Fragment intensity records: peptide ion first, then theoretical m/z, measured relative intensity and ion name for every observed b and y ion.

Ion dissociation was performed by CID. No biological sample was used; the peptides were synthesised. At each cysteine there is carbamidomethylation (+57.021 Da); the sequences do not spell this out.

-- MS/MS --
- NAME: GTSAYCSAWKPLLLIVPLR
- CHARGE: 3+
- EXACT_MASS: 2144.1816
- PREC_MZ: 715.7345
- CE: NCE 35
#M/Z	Intensity	annotation
597.408	1000	y5
484.324	900	y4
831.440	688	b15++
774.898	623	b14++
880.974	439	b16++
385.256	408	y3
710.492	374	y6
833.497	324	y14++
915.029	310	y15++
517.360	254	y9++
994.064	248	y17++
984.388	217	b9
823.576	211	y7
1033.713	177	y9
581.408	161	y10++
753.482	146	y13++
674.447	135	y11++
950.547	121	y16++
1112.483	118	b10
640.240	82	b6
986.042	75	b18++
355.750	61	y6++
936.660	51	y8
798.309	51	b8
661.814	42	b12++
412.292	42	y7++
299.208	42	y5++
556.745	40	b10++
480.209	40	b5
605.271	30	b11++
1322.620	27	b12
727.272	27	b7
929.500	19	b17++
1435.704	17	b13
317.146	14	b4
288.203	9	y2
1347.887	9	y11
1548.788	7	b14
1044.587	7	y18++
246.108	4	b3
1209.536	3	b11
1161.808	1	y10

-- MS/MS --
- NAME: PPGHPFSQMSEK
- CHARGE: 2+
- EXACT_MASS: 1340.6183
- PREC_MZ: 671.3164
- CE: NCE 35
#M/Z	Intensity	annotation
953.440	1000	y8
622.790	877	y11++
389.193	322	b4
1195.520	260	b11
979.445	187	b9
1066.477	115	b10
363.187	114	y3
545.753	112	y9++
848.405	103	b8
598.264	103	b11++
709.319	99	y6
574.264	95	y10++
494.228	92	y4
1147.520	88	y10
633.314	86	b6
533.742	64	b10++
856.387	61	y7
1090.499	52	y9
720.346	51	b7
252.134	43	b3
1244.573	41	y11
490.226	40	b9++
276.155	39	y2
424.706	26	b8++
477.223	25	y8++
195.113	21	b2
428.697	18	y7++
355.163	17	y6++
317.161	15	b6++
486.246	15	b5

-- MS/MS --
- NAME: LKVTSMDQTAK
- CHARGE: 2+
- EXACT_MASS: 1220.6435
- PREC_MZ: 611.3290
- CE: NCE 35
#M/Z	Intensity	annotation
980.472	1000	y9
881.403	590	y8
554.787	234	y10++
242.186	209	b2
780.356	208	y7
775.402	155	b7
341.255	131	b3
447.256	120	y4
693.324	74	y6
562.283	59	y5
442.302	54	b4
1075.545	54	b10
529.334	41	b5
660.375	29	b6
1004.508	18	b9
903.460	14	b8
502.758	14	b9++
319.198	13	y3
490.740	10	y9++
538.276	10	b10++
218.150	7	y2
281.645	4	y5++
388.205	3	b7++
1108.567	3	y10
347.165	2	y6++
441.205	1	y8++
452.234	1	b8++